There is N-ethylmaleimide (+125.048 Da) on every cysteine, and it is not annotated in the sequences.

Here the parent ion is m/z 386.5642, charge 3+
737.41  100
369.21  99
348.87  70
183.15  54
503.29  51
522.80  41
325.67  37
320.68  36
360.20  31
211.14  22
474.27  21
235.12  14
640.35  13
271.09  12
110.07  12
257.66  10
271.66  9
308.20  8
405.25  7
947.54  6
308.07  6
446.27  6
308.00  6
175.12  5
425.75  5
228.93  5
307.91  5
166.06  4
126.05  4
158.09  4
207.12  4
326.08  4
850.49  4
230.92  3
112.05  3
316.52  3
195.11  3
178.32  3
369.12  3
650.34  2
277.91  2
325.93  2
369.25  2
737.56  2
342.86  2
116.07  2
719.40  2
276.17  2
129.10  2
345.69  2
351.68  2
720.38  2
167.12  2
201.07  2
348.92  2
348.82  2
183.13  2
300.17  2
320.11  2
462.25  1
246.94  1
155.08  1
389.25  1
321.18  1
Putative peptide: IPPIPHGGLTR
Estimated confidence: 0.99
Alternative assignments: nothing close
Mods: none
Chemical formula: C53H88N16O13
Monoisotopic mass: 1156.6717 Da
Share of listed intensity explained: 81%
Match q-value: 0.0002
Peak identities:
mz,ion
737.41,y7
369.21,y7(2+)
348.87,y10(3+)
183.15,a2
503.29,y5
522.80,y10(2+)
320.68,y6(2+)
360.20,y7-18(2+)
211.14,b2
474.27,y9(2+)
235.12,int PH
640.35,y6
110.07,Imm-H
308.20,b3
405.25,int PPIP
947.54,y9
446.27,y4
175.12,y1
425.75,y8(2+)
158.09,y1-17
207.12,int PH-28
850.49,y8
316.52,y9(3+)
195.11,int PP
719.40,y7-18
276.17,y2
720.38,y7-17
167.12,int PP-28
462.25,int PHGGL
389.25,y3

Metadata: Species listed for the study: Yarrowia lipolytica and Rhodotorula toruloides. The sample: strain: IFO0880; material: cells; method: label-free data-dependent acquisition, Orbitrap Fusion Lumos. Enzymatic digestion was performed using trypsin. Fragmentation by HCD.